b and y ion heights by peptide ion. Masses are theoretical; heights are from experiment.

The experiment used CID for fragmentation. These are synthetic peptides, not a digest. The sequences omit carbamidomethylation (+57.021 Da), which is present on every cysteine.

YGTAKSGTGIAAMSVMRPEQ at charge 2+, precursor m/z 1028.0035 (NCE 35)
322.140(0.050) b3,
373.172(0.130) y3,
393.177(0.040) b4,
468.743(0.040) b10(2+),
521.272(0.110) b5,
529.273(0.160) y4,
560.268(0.040) y10(2+),
605.300(0.050) b13(2+),
608.304(0.130) b6,
616.810(0.010) y11(2+),
645.321(0.040) y12(2+),
660.313(0.270) y5,
665.325(0.040) b7,
695.844(0.070) y13(2+),
698.350(0.010) b15(2+),
724.355(0.030) y14(2+),
759.382(0.230) y6,
763.871(0.020) b16(2+),
766.373(0.130) b8,
767.871(0.040) y15(2+),
823.394(0.080) b9,
831.919(0.240) y16(2+),
841.921(0.400) b17(2+),
846.414(0.610) y7,
867.437(0.180) y17(2+),
890.448(0.110) b18(2+),
917.961(0.110) y18(2+),
936.479(0.340) b10,
946.472(0.190) y19(2+),
954.969(0.860) b19(2+),
977.454(0.550) y8,
1007.516(0.380) b11,
1048.491(0.460) y9,
1078.553(0.200) b12,
1119.529(0.930) y10,
1209.593(0.210) b13,
1232.613(0.250) y11,
1289.634(0.530) y12,
1296.625(0.070) b14,
1390.682(0.270) y13,
1395.694(0.120) b15,
1447.703(0.550) y14,
1526.734(0.120) b16,
1534.735(1.000) y15,
1662.830(0.110) y16,
1682.835(0.300) b17,
1733.867(0.020) y17

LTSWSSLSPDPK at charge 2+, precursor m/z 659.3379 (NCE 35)
215.139(0.040) b2,
244.166(0.410) y2,
302.171(0.010) b3,
359.193(0.020) y3,
415.716(0.030) y8(2+),
456.245(0.400) y4,
488.250(0.190) b4,
508.756(0.030) y9(2+),
543.277(1.000) y5,
552.272(0.150) y10(2+),
575.282(0.070) b5,
602.796(0.050) y11(2+),
743.393(0.230) y7,
775.398(0.160) b7,
830.425(0.430) y8,
862.430(0.160) b8,
959.483(0.020) b9,
1016.505(0.120) y9,
1074.510(0.490) b10,
1103.537(0.400) y10,
1171.563(0.020) b11,
1204.584(0.030) y11

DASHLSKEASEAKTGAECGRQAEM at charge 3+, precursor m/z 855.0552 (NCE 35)
279.101(0.012) y2,
370.190(0.012) b7(2+),
411.162(0.174) b4,
426.179(0.023) y7(2+),
434.712(0.023) b8(2+),
470.230(0.023) b9(2+),
478.197(0.035) y4,
490.700(0.012) y8(2+),
513.746(0.023) b10(2+),
524.246(0.302) b5,
526.218(0.035) y9(2+),
554.729(0.012) y10(2+),
578.267(0.035) b11(2+),
605.253(0.163) y11(2+),
611.278(0.174) b6,
613.786(0.174) b12(2+),
634.298(0.047) y5,
669.300(0.221) y12(2+),
677.833(0.337) b13(2+),
691.319(0.174) y6,
704.819(0.512) y13(2+),
728.357(0.453) b14(2+),
739.373(0.198) b7,
756.868(0.186) b15(2+),
769.340(0.081) y14(2+),
792.387(0.128) b16(2+),
812.856(0.221) y15(2+),
848.375(0.035) y16(2+),
868.416(0.023) b8,
912.896(0.233) y17(2+),
936.923(0.116) b18(2+),
939.453(0.128) b9,
965.434(0.035) b19(2+),
976.944(0.267) y18(2+),
980.392(0.349) y8,
1020.460(1.000) y19(2+),
1026.485(0.058) b10,
1043.484(0.128) b20(2+),
1051.430(0.233) y9,
1077.002(0.581) y20(2+),
1107.514(0.093) b21(2+),
1108.451(0.709) y10,
1143.032(0.140) b22(2+),
1145.531(0.081) y21(2+),
1155.528(0.302) b11,
1189.047(0.035) y22(2+),
1207.554(0.116) b23(2+),
1209.499(0.744) y11,
1226.565(0.221) b12,
1337.594(0.070) y12,
1354.660(0.093) b13,
1408.631(0.035) y13

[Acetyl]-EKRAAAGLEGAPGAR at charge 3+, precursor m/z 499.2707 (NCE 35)
175.119(0.020) y1,
200.619(0.210) y4(2+),
236.137(0.010) y5(2+),
299.669(0.010) b5(2+),
300.155(0.020) b2,
303.178(0.080) y3,
329.169(0.010) y7(2+),
335.188(0.090) b6(2+),
385.711(0.050) y8(2+),
400.230(0.990) y4,
414.222(0.020) y9(2+),
420.240(0.200) b8(2+),
449.741(0.030) y10(2+),
456.257(0.040) b3,
471.267(0.390) y5,
484.762(0.660) b9(2+),
513.272(0.090) b10(2+),
527.294(0.040) b4,
528.289(1.000) y6,
548.791(0.280) b11(2+),
597.317(0.020) b12(2+),
598.331(0.080) b5,
625.828(0.020) b13(2+),
657.331(0.490) y7,
661.347(0.010) b14(2+),
662.876(0.050) y14(2+),
669.368(0.120) b6,
726.389(0.090) b7,
770.416(0.010) y8,
827.437(0.040) y9,
839.473(0.130) b8,
1025.537(0.010) b10,
1096.575(0.040) b11

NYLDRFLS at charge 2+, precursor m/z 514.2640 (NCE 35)
219.134(0.040) y2,
278.114(0.400) b2,
366.202(0.030) y3,
375.711(0.020) y6(2+),
391.198(0.290) b3,
405.201(0.080) b6(2+),
457.243(0.070) y7(2+),
461.743(1.000) b7(2+),
506.225(0.420) b4,
522.303(0.040) y4,
637.330(0.420) y5,
662.326(0.050) b5,
750.414(0.980) y6,
809.394(0.210) b6,
922.478(0.170) b7

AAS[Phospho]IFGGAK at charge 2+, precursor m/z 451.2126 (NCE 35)
143.081(0.210) b2,
147.113(0.020) y1,
218.150(0.020) y2,
275.171(0.050) y3,
296.676(0.150) y6(2+),
310.080(0.150) b3,
332.193(0.310) y4,
380.175(0.100) y7(2+),
415.694(0.250) y8(2+),
423.164(0.200) b4,
479.261(1.000) y5,
570.232(0.030) b5,
592.345(0.290) y6,
755.312(0.010) b8,
759.344(0.820) y7,
830.381(0.030) y8

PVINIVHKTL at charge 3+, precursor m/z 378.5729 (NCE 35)
132.102(0.020) y1,
197.128(0.180) b2,
233.150(0.050) y2,
249.655(0.150) y4(2+),
299.190(0.110) y5(2+),
310.213(0.060) b3,
355.732(0.190) y6(2+),
361.245(0.280) y3,
387.237(0.050) b7(2+),
412.753(0.140) y7(2+),
424.255(0.250) b4,
451.285(0.290) b8(2+),
469.295(1.000) y8(2+),
498.303(0.960) y4,
501.808(0.190) b9(2+),
518.829(0.550) y9(2+),
537.340(0.830) b5,
597.372(0.130) y5,
636.408(0.030) b6,
710.456(0.030) y6,
824.499(0.040) y7

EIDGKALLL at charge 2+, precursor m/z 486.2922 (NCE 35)
243.134(0.143) b2,
245.186(1.000) y2,
358.270(0.095) y3,
365.229(0.143) y7(2+),
420.745(0.905) b8(2+),
421.771(0.190) y8(2+),
429.307(0.286) y4,
543.277(0.095) b5,
614.424(0.190) y6,
727.398(0.190) b7,
729.451(0.524) y7,
840.483(0.428) b8

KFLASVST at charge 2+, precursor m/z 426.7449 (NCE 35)
207.098(0.450) y2,
276.171(0.050) b2,
306.166(0.150) y3,
367.216(0.250) b7(2+),
389.255(0.300) b3,
393.198(0.300) y4,
460.292(0.425) b4,
464.235(0.250) y5,
547.324(0.300) b5,
577.319(0.050) y6,
646.392(1.000) b6,
733.424(0.875) b7

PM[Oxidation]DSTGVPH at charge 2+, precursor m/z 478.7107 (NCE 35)
156.077(0.210) y1,
245.095(0.190) b2,
253.130(1.000) y2,
352.198(0.030) y3,
360.122(0.290) b3,
409.219(0.060) y4,
430.184(0.040) y8(2+),
447.154(0.870) b4,
510.267(0.050) y5,
548.202(0.030) b5,
597.299(0.090) y6,
605.224(0.050) b6,
704.292(0.530) b7,
712.326(0.280) y7,
801.345(0.130) b8,
859.361(0.070) y8